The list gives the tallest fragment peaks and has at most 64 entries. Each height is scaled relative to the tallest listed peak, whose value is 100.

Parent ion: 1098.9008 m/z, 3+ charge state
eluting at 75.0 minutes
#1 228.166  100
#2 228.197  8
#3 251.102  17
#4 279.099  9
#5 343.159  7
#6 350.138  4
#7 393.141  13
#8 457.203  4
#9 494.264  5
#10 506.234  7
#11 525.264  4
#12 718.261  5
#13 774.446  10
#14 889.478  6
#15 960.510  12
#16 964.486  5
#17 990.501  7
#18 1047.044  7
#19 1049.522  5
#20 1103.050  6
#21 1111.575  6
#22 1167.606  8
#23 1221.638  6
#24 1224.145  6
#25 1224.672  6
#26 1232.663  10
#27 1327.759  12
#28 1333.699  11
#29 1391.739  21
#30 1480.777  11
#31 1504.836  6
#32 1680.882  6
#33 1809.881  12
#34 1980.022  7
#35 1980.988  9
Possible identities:
1. DYNLNDILLQLGIEEAFTSK(cam)ADLSGITGAR (75%)
Precursor neutral mass: 3293.681 Da
Peak annotations:
774.446: y8
889.478: y9
960.510: y10
1232.663: y12
1333.699: y13
1480.777: y14
1680.882: y16
1809.881: y17
1980.022: y19
990.501: y19²⁺
1047.044: y20²⁺
1167.606: y22²⁺
1224.145: y23²⁺
279.099: b2
393.141: b3
506.234: b4
718.261: b6-NH3
251.102: a2
343.159: internal LND
457.203: internal NLND

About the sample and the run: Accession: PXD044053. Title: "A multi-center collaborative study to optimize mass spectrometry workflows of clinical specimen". Source species: Homo sapiens. The sample was digested using trypsin. Fragmentation used: HCD.